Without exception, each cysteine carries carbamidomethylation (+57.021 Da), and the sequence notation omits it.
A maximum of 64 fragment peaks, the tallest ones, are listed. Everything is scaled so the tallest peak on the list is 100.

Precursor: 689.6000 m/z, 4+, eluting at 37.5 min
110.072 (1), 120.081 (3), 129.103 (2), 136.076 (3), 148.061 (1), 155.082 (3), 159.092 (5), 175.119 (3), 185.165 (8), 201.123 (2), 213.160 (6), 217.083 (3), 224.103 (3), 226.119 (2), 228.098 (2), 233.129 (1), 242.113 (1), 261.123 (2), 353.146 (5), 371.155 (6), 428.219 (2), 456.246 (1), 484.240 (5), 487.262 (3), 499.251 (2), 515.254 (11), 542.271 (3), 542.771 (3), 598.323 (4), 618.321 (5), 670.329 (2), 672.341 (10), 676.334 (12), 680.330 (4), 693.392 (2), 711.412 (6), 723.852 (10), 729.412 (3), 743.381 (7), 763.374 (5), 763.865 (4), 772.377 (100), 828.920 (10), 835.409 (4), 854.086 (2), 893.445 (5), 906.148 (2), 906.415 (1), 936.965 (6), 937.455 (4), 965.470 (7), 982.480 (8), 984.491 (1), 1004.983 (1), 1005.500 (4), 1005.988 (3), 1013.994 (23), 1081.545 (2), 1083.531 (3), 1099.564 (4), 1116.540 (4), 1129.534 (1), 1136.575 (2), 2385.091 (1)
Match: VLSSAASLPGSELPSSRPEGSQGGELSR - 90%
Theoretical neutral mass: 2754.3784 Da | Error: -2.7 ppm | Matched intensity: 74% | Bond coverage: 13 of 27 | Protein match: Protein transport protein Sec16A (SEC16A, O15027) | Location: 2265-2292 | Species: Homo sapiens | Observed mass: 2754.371 Da
Fragment ions:
* 772.38 = y15++
* 1013.99 = y20++
* 676.33 = y20+++
* 515.25 = y15+++
* 828.92 = y16++
* 723.85 = y14++
* 185.17 = a2
* 965.47 = y19++
* 371.16 = int. PGSE
* 213.16 = b2
* 936.97 = y18++
* 711.41 = b8-H2O
* 618.32 = y6
* 763.37 = y15-H2O++
* 893.45 = y17++
* 484.24 = int. PGSEL
* 763.87 = y15-NH3++
* 598.32 = b7-H2O
* 1005.50 = b21++
* 680.33 = y13++
* 1116.54 = y11
* 1099.56 = b12
* 155.08 = int. PG
* 729.41 = b8
* 175.12 = y1
* 217.08 = int. SE
* 224.10 = int. PGS-H2O
* 201.12 = int. LS
* 1081.55 = b12-H2O
* 242.11 = int. PGS
* 1004.98 = y20-H2O++

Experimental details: Taxonomy: Homo sapiens. Enzyme used for proteolysis: trypsin. Ions fragmented via HCD.